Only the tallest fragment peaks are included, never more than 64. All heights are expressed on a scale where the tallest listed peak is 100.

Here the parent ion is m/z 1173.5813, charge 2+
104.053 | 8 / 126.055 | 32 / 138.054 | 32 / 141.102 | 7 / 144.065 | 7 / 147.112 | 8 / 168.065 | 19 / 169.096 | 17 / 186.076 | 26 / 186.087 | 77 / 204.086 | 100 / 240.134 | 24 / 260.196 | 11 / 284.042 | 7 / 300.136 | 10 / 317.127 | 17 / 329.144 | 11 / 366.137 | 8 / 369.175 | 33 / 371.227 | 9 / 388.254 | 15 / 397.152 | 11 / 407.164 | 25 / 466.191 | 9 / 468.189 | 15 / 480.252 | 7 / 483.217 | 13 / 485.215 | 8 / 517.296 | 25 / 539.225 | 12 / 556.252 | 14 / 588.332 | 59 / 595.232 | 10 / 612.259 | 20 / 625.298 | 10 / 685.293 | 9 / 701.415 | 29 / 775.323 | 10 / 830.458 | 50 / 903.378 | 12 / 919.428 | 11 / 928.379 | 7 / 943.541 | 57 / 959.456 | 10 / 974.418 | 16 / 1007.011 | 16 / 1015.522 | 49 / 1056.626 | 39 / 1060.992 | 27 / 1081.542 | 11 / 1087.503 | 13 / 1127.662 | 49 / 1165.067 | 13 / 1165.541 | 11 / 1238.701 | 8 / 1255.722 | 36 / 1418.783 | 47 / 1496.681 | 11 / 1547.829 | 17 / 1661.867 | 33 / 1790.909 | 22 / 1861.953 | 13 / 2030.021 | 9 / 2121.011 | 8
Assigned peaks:
147.112  y1
260.196  y2
388.254  y3
517.296  y4
588.332  y5
701.415  y6
830.458  y7
943.541  y8
1056.626  y9
1127.662  y10
1255.722  y11
1418.783  y12
1547.829  y13
1661.867  y14
1790.909  y15
1861.953  y16
2030.021  y18
1015.522  y18++
186.087  b2
317.127  b3
485.215  b5
556.252  b6
685.293  b7
928.379  b9
371.227  y3-NH3
1238.701  y11-NH3
1007.011  y18-NH3++
397.152  b4-NH3
468.189  b5-NH3
539.225  b6-NH3
1165.067  p-NH3++
141.102  internal PA-CO
169.096  internal PA
240.134  internal PAA
300.136  internal MPA
329.144  internal AEQ
369.175  internal PAAE
483.217  internal PAAEN
612.259  internal PAAENE
104.053  immonium M
Sequence: ANMPAAENEYQAIIEIAEQIK
Probability: 99%
Formula: C102H164N26O35S; Mass error: -3.9 ppm; Share of listed intensity explained: 68%

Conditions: Sample: Actinia fragacea. Recorded for this sample: material: nematocysts; extract: SDT buffer protein extract, trypsin digest. enzyme=trypsin. The data come from Q Exactive HF.